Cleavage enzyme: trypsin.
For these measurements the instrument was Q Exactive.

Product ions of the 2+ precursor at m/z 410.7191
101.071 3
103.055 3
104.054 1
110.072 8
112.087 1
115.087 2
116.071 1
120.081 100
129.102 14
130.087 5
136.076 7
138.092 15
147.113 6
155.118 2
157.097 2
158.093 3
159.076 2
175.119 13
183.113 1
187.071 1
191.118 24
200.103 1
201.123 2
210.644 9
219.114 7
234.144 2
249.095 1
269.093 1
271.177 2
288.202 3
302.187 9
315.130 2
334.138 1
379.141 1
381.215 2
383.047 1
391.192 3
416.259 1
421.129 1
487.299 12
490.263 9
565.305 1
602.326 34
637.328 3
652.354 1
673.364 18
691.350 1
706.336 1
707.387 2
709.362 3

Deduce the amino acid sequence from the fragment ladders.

Precursor at m/z 410.7191 and 2+, hence neutral mass 819.424 Da.

From a start of water plus a proton (19.018), the y ions read from the C-terminal end:
y1 175.119: +156.101 = R
y2 288.202: +113.083 = L/I
y3 416.259: +128.057 = Q
y4 487.299: +71.040 = A
y5 602.326: +115.027 = D
y6 673.364: +71.038 = A
Last y -> MH+ (whole peptide): 147.07 = F

b series, read from the N-terminus, starting from a proton (1.007):
b2 219.114: +218.107 = a gap consistent with A + F
b3 334.138: +115.024 = D

The spectrum matches FADAQIR, whose calculated mass is 819.424 Da. Caveat: nothing in these steps tells L from I.

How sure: 99%
What each peak is: 175.119 y1 | 288.202 y2 | 416.259 y3 | 487.299 y4 | 602.326 y5 | 673.364 y6 | 219.114 b2 | 334.138 b3 | 158.093 y1-NH3 | 271.177 y2-NH3 | 191.118 a2 | 159.076 AD-CO internal | 187.071 AD internal | 200.103 AQ internal | 315.130 DAQ internal | 101.071 imm(Q) | 112.087 imm(R-NH3) | 120.081 imm(F)